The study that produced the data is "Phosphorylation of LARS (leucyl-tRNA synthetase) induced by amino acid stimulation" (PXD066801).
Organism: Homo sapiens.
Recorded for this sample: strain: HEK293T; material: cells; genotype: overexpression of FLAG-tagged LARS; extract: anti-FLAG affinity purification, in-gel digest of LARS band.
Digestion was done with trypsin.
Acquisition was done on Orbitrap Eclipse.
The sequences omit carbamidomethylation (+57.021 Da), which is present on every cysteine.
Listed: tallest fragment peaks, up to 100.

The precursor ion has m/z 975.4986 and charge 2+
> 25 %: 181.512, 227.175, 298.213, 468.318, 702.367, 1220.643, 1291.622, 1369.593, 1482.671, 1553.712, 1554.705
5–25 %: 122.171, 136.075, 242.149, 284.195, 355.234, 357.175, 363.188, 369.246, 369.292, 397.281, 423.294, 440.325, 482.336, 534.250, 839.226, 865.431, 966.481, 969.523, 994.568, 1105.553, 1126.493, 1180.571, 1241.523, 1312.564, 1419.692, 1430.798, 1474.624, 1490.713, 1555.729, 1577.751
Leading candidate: LLAVAIGADCTYPELTDK
Probability correct: 99%
Mods: only the fixed ones | Calculated monoisotopic mass: 1948.9816 Da | Precursor error: +0.5 ppm | Bond coverage: 12 of 17 | From protein: Exosome complex exonuclease RRP44 (DIS3, Q9Y2L1) | Order not shown by the fragments: P13-L15, T16-K18
Ions assigned: {"Y immonium": 136.075, "b2": 227.175, "internal AVA": 242.149, "internal LAV": 284.195, "b3": 298.213, "internal LAVA": 355.234, "internal IGAD": 357.175, "y3": 363.188, "b4": 397.281, "a5": 440.325, "b5": 468.318, "y6": 702.367, "y7": 865.431, "y8": 966.481, "y9": 1126.493, "y10": 1241.523, "y11": 1312.564, "y12": 1369.593, "y13": 1482.671, "y14": 1553.712, "y14+i": 1554.705}
Probably co-isolated: SSLSSAQADFNQLAELDR [z=2] - y11 1291.622, y12 1419.692, y13 1490.713, y14 1577.751